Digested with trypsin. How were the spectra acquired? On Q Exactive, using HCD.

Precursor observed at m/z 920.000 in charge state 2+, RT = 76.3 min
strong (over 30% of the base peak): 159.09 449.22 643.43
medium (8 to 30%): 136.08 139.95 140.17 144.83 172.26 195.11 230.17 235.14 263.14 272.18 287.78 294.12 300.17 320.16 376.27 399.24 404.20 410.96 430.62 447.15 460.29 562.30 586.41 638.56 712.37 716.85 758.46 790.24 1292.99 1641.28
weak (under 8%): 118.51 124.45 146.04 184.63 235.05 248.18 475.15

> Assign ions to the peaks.
159.09: immonium W, 643.43: y(4), 449.22: b(3), 230.17: tag ion, 263.14: b(2), 272.18: internal-WL-CO, 586.41: y(3), 235.14: a(2), 136.08: immonium Y, 376.27: y(1), 758.46: y(5), 399.24: internal-VWL, 300.17: internal-WL, 562.30: b(4)

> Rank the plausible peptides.
YVWLVYEQDGPLK(tmt), very strong

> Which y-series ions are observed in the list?
y1, y3, y4 and y5.

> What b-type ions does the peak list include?
b2, b3 and b4.

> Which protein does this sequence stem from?
Phosphatidylethanolamine-binding protein 1 (PEBP1, Q8MK67), residues 120 to 132.

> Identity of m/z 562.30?
m/z 562.30 is due to b(4), that is, the first 4 residues (YVWL), charge 1+.